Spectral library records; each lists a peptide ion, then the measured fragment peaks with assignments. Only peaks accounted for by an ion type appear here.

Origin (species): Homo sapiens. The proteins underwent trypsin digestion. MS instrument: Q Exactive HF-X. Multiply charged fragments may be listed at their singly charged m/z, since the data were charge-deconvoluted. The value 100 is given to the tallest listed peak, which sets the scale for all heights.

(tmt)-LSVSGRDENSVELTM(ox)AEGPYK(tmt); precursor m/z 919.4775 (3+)
155.082  5 int GP
230.171  65 intact tag
315.260  12 a1
343.255  17 b1
376.277  37 y1
430.287  9 b2
529.356  8 b3
537.293  12 b8 2+
539.340  9 y2
616.388  5 b4
636.394  41 y3
693.415  79 y4
804.446  6 y5-H2O
822.459  21 y5
893.496  24 y6
927.511  4 b7-NH3
944.538  17 b7
976.533  19 y7-CH4SO
1077.582  16 y8-CH4SO
1170.598  5 b9-NH3
1187.622  7 b9
1190.670  7 y9-CH4SO
1246.661  15 a10
1257.633  12 b10-NH3
1274.656  17 b10
1319.708  4 y10-CH4SO
1345.731  21 a11
1355.714  4 b11-H2O
1373.727  15 b11
1474.772  25 a12
1484.751  5 b12-H2O
1502.769  100 b12
1587.860  8 a13
1615.853  40 b13
1688.904  15 a14
1698.890  20 b14-H2O
1716.902  31 b14
1799.941  19 b15-CH4SO
1863.934  5 b15
1870.975  14 b16-CH4SO
1934.974  4 b16
2000.020  16 b17-CH4SO
2057.038  11 b18-CH4SO
2064.021  4 b17
2350.177  13 y20-CH4SO
2756.428  28 prec
How sure: confident, 99%

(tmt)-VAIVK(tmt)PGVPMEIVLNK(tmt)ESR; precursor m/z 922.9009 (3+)
155.082  3 int PG
175.119  7 y1
230.171  54 intact tag
262.152  10 y2
301.245  13 a1
329.240  19 b1
358.144  3 int PME
372.282  2 a2
400.277  19 b2
457.335  3 int VK(tmt)
513.361  17 b3
611.410  2 int VK(tmt)PG
641.456  4 int AIVK(tmt)
845.471  2 y5-NH3
862.498  3 y5
941.694  6 a5
969.688  33 b5
975.581  4 y6
1074.650  5 y7
1095.768  2 a7
1123.763  28 b7
1187.734  6 y8
1194.837  39 a8
1222.836  41 b8
1316.778  3 y9
1450.924  2 b10
1527.846  5 y11-NH3
1544.870  42 y11
1579.969  8 b11
1693.054  3 b12
1700.960  2 y13
1792.120  2 b13
1798.013  24 y14
2155.274  7 y15
2254.342  5 y16
2367.428  3 y17
2438.462  10 y18
2766.696  100 prec
How sure: confident, 99%

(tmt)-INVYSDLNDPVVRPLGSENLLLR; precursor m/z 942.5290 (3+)
112.087  2 R-NH3 immonium
136.076  5 Y immonium
157.109  2 y1-H2O
158.093  3 y1-NH3
169.134  6 int PV-CO
175.120  20 y1
186.124  2 int NV-CO
197.129  6 int PV
214.119  1 int NV
230.171  32 intact tag
271.175  4 y2-NH3
288.204  2 y2
296.198  1 int PVV
315.260  9 a1
343.255  11 b1
384.260  1 y3-NH3
452.299  4 int PVVR
457.299  11 b2
528.373  6 a3
556.367  9 b3
628.416  3 y5
719.431  6 b4
806.463  2 b5
901.513  2 y8
921.491  10 b6
1034.578  2 b7
1111.651  16 y10
1148.615  2 b8
1246.621  2 b9-NH3
1250.725  4 y11-NH3
1263.645  16 b9
1349.795  2 y12-NH3
1545.919  8 y14-NH3
1562.944  100 y14
1905.099  6 y17
2270.217  2 y20
2312.216  5 b19
2397.301  1 a20
2425.302  2 b20
2483.325  3 y22
2825.582  18 prec
How sure: confident, 99%